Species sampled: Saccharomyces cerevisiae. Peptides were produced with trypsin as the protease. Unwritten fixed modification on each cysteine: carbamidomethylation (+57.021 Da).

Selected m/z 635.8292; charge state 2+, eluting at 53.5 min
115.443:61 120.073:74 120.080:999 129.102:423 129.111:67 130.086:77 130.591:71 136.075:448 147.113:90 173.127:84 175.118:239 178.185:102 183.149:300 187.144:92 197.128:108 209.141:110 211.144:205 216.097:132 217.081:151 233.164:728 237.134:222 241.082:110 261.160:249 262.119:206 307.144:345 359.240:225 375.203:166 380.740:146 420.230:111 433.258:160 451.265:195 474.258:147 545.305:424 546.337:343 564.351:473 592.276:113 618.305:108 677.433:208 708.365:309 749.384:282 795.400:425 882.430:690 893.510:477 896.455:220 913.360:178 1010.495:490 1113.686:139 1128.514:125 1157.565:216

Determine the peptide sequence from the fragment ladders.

The precursor ion (m/z 635.8292, charge 2+) has a neutral mass of 1269.644 Da.

Beginning at water plus a proton (19.018), read the y ions from the C-terminus:
y1 147.113: +128.095 = K
y2 307.144: +160.031 = C(+57.02)
y3 420.230: +113.086 = L/I
y? 749.384: +329.154 = a stretch that the mass alone does not identify
y? 896.455: +147.071 = F
y? 1010.495: +114.040 = N
y? 1157.565: +147.070 = F
What is left from the last y ion to MH+: 113.09 = L/I

Here is the b series, read from the N-terminus and starting from a proton (1.007):
b2 261.160: +260.153 = a gap that could be F + L/I
b3 375.203: +114.043 = N

From these steps alone: LFNF(329.154 Da)LCK. L = Leu or Ile.

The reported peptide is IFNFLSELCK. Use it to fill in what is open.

329.154 Da is LSE, whose residues add up to 329.159.
The peptide's calculated mass is 1269.643 Da.

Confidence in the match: almost certain, 99%
Annotated peaks: immonium F 120.080; y1-H2O+ 129.102; y1-NH3+ 130.086; y1+ 147.113; a2+ 233.164; b2+ 261.160; y2+ 307.144; b3+ 375.203; y3+ 420.230; y6+ 749.384; y7+ 896.455; y8+ 1010.495; y9+ 1157.565